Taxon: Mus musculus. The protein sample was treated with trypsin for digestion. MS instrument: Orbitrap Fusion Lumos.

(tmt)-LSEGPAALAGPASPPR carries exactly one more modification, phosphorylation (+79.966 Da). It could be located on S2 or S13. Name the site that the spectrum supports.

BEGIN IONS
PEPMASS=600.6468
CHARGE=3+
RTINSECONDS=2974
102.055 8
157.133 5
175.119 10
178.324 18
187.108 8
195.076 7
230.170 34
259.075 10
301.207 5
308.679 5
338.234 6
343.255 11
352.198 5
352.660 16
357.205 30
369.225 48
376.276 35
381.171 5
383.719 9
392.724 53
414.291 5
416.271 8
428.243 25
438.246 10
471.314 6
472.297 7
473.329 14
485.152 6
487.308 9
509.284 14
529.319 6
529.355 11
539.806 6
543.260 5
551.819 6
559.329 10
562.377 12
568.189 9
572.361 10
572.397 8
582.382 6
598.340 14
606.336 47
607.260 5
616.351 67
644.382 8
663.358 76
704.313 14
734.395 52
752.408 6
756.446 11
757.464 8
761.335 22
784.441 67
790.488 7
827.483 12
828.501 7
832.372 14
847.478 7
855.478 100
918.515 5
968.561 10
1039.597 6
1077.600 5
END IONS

Localized to S13: (tmt)-LSEGPAALAGPAS(ph)PPR. S13 fits b4 at 616.351, b6 at 784.441 and b7 at 855.478; the alternative, S2, fails to.

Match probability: 0.95
Fragment ions: 102.055 immonium E | 175.119 y1 | 230.170 whole tag | 343.255 b1 | 352.198 y3-NH3 | 352.660 y6(2+) | 369.225 y3 | 381.171 y7(2+) | 438.246 y4-H3PO4 | 509.284 y5-H3PO4 | 559.329 b3 | 598.340 b4-H2O | 606.336 y6-H3PO4 | 607.260 y5 | 616.351 b4 | 663.358 y7-H3PO4 | 704.313 y6 | 734.395 y8-H3PO4 | 756.446 a6 | 761.335 y7 | 784.441 b6 | 827.483 a7 | 832.372 y8 | 847.478 y9-H3PO4 | 855.478 b7 | 918.515 y10-H3PO4 | 968.561 b8 | 1039.597 b9